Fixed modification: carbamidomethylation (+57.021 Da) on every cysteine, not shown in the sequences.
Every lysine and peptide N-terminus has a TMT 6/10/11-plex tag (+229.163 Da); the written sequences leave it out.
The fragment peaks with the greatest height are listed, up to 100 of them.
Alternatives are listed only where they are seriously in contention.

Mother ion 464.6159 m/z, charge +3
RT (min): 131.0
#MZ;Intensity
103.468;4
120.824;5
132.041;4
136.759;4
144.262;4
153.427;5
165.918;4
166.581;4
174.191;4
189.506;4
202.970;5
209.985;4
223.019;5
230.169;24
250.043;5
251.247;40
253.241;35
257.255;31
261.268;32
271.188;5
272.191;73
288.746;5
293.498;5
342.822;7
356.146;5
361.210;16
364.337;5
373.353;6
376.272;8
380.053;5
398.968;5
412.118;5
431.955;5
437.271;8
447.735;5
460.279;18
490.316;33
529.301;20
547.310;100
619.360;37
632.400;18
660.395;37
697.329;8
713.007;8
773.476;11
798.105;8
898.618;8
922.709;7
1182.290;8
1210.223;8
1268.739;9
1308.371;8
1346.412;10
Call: MVSLIENK
Probability: 99%
Formula: C56[13C]8H112N12[15N]2O17S
Matched intensity: 43%
Observed mass: 1390.826 Da
Peak annotations: 547.310: b_3, 619.360: y_3, 660.395: b_4, 490.316: y_2, 230.169: cleaved tag, 529.301: b_3-H2O, 460.279: b_2, 632.400: a_4, 361.210: b_1, 773.476: b_5, 376.272: y_1

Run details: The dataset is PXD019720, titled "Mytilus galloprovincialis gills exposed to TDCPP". Species: Mytilus galloprovincialis. Proteolytic enzyme: trypsin. Instrument = LTQ Orbitrap Elite.